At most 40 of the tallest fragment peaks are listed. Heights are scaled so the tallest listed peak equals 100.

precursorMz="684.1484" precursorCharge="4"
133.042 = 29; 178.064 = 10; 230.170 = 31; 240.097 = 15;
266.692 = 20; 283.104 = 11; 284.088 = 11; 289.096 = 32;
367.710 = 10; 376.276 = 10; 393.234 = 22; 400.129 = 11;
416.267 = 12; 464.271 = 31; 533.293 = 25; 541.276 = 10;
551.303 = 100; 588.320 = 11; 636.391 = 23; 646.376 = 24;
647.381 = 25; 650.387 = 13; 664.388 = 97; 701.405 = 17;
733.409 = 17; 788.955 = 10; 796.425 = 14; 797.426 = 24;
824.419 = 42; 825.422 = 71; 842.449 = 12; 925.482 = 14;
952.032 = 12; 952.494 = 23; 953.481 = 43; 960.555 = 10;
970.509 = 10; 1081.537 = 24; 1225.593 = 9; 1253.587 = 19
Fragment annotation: {"whole tag": 230.170, "y2++": 266.692, "y5++": 416.267, "b4": 588.320, "b5": 701.405, "y10++": 788.955, "b14++": 952.032, "y13++": 960.555}
First choice: [TMT6plex]-GSDVIIMLVGN[Deamidated]K[TMT6plex]TDLADK[TMT6plex]R, 60%

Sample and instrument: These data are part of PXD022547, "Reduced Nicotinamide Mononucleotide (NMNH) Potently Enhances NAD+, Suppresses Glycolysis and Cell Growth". The sample material stems from Homo sapiens. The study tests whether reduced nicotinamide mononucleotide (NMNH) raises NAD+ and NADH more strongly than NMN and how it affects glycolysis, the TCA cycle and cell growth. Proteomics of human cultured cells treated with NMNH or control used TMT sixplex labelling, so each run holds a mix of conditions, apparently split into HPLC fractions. Conditions of this sample: material: cultured cells. Enzymatic digestion was performed using trypsin. Instrument used: Orbitrap Fusion Lumos. Fragmentation used: HCD.